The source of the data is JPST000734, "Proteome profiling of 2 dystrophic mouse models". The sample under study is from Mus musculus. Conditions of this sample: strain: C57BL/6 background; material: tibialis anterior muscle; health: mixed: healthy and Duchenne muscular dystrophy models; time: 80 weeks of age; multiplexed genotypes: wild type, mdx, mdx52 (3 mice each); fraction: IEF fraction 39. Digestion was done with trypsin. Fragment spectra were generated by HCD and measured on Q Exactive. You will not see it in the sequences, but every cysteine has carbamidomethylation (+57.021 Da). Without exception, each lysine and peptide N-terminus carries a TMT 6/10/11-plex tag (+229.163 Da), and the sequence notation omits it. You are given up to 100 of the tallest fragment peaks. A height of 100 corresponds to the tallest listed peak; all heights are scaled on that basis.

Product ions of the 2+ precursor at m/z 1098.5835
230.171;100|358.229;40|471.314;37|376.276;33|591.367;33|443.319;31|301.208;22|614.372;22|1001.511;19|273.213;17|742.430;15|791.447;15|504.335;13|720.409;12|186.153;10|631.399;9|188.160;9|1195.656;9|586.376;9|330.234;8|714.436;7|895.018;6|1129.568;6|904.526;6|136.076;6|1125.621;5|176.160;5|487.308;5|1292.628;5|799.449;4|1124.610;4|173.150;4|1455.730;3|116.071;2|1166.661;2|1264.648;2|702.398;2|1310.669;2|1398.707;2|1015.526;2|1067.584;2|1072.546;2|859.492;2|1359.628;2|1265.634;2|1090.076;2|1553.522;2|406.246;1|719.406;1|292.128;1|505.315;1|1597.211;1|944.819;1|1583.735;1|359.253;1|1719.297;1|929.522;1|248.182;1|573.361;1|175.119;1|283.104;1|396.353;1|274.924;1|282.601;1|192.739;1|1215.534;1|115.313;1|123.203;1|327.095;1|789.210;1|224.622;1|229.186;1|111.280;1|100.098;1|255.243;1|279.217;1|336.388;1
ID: AGLE[Methyl]QGSDAGYLAESQK
Estimated probability: 0.90
Next best: none in contention
Mods: methylation on E4; Formula: C89[13C]8H156N22[15N]2O33; Precursor mass error: +2.2 ppm; Matched intensity: 83%; Cleavages seen: 16 of 16; Protein match: Trifunctional enzyme subunit alpha, mitochondrial (Hadha, Q8BMS1); Precursor neutral mass: 2195.152 Da; Order not shown by the fragments: none
Peaks accounted for: whole tag at 230.171, b2 at 358.229, b3 at 471.314, y1 at 376.276, y3 at 591.367, a3 at 443.319, b1 at 301.208, b4 at 614.372, b8 at 1001.511, a1 at 273.213, b5 at 742.430, y5 at 791.447, y2 at 504.335, y4 at 720.409, y9 at 1195.656, a4 at 586.376, a2 at 330.234, a5 at 714.436, b10 at 1129.568, y6 at 904.526, Y immonium at 136.076, y8 13C at 1125.621, y2-NH3 at 487.308, b11 at 1292.628, b6 at 799.449, y8 at 1124.610, y4-H2O at 702.398, y10 at 1310.669, b9 at 1072.546, p-NH3++ at 1090.076, int AGY at 292.128, y1-NH3 at 359.253, y3-H2O at 573.361